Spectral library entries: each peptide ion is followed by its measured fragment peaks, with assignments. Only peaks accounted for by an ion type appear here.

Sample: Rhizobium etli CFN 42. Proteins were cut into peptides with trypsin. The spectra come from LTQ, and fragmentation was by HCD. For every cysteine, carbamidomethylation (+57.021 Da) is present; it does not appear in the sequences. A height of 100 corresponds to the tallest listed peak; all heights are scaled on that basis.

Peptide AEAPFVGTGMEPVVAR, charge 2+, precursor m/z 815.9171
120.08 <3> <immonium F>
141.10 <3> <internal AP-CO>
169.10 <4> <internal AP>
173.09 <4> <a2>
175.12 <5> <y1>
201.09 <14> <b2>
217.13 <21> <internal PF-CO>
245.13 <31> <internal PF>
246.16 <4> <y2>
272.12 <6> <b3>
316.17 <7> <internal APF>
344.20 <14> <internal PFV>
345.23 <3> <y3>
367.23 <3> <internal PVVA>
369.18 <2> <b4>
401.22 <3> <internal PFVG>
415.23 <5> <internal APFV>
488.25 <2> <a5>
502.27 <2> <internal PFVGT>
516.25 <4> <b5>
541.35 <17> <y5>
587.32 <3> <a6>
615.32 <5> <b6>
670.39 <7> <y6>
680.36 <16> <y13^2+>
715.88 <4> <y14^2+>
801.43 <6> <y7>
858.45 <27> <y8>
959.50 <19> <y9>
998.51 <6> <y10-H2O>
1016.52 <100> <y10>
1097.58 <3> <y11-H2O>
1115.59 <36> <y11>
1262.66 <12> <y12>
1359.71 <13> <y13>
1430.75 <2> <y14>
ID confidence: confident

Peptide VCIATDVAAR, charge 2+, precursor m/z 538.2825
175.12 <13> <y1>
232.11 <13> <a2>
260.11 <63> <b2>
317.19 <4> <y3>
345.16 <4> <internal CIA>
373.19 <10> <b3>
416.26 <15> <y4>
479.75 <3> <y9-H2O^2+>
488.75 <3> <y9^2+>
531.29 <10> <y5>
632.34 <35> <y6>
685.36 <5> <y7-H2O>
703.37 <97> <y7>
798.45 <4> <y8-H2O>
816.46 <100> <y8>
976.49 <11> <y9>
ID confidence: confident

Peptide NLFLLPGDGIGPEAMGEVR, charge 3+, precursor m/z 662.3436
120.08 <34> <immonium F>
127.09 <9> <internal PG-CO>
155.08 <11> <internal PG>
175.12 <14> <y1>
199.11 <5> <internal PE-CO>
200.14 <35> <a2>
227.10 <8> <internal PE>
228.13 <20> <b2>
233.17 <7> <internal LF-CO>
261.16 <13> <internal LF>
270.11 <13> <internal PGD>
274.19 <20> <y2>
284.13 <10> <internal GPE>
298.14 <6> <internal PEA>
327.13 <22> <internal PGDG>
355.16 <5> <internal GPEA>
374.25 <5> <internal LFL>
375.20 <44> <b3>
440.22 <17> <internal PGDGI>
444.72 <31> <y8^2+>
460.25 <34> <y4>
473.23 <10> <y9^2+>
488.29 <29> <b4>
497.24 <6> <internal PGDGIG>
573.38 <6> <a5>
584.35 <5> <b5-NH3>
591.29 <36> <y5>
601.37 <16> <b5>
683.83 <10> <y14-H2O^2+>
692.83 <44> <y14^2+>
749.37 <7> <y15^2+>
773.36 <6> <y7-H2O>
791.37 <24> <y7>
888.43 <58> <y8>
927.50 <15> <b9>
945.45 <100> <y9>
1058.53 <4> <y10>
1115.56 <8> <y11>
1287.60 <6> <y13>
1384.66 <10> <y14>
ID confidence: confident

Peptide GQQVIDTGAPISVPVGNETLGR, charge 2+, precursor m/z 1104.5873
175.12 <6> <y1>
186.09 <8> <b2>
201.12 <5> <internal IS>
228.13 <6> <internal QV>
229.12 <4> <internal ID>
232.14 <5> <y2>
297.12 <5> <b3-NH3>
314.15 <26> <b3>
385.22 <6> <a4>
396.19 <4> <b4-NH3>
413.22 <19> <b4>
456.25 <4> <internal QVID>
526.30 <5> <b5>
742.38 <4> <b7>
746.38 <9> <y7>
852.43 <10> <b9-H2O>
870.43 <8> <b9>
925.48 <4> <y9-NH3>
942.50 <86> <y9>
1041.58 <8> <y10>
1128.60 <19> <y11>
1338.74 <100> <y13>
1409.78 <11> <y14>
1466.80 <23> <y15>
1567.85 <13> <y16>
1682.88 <16> <y17>
1795.96 <7> <y18>
ID confidence: confident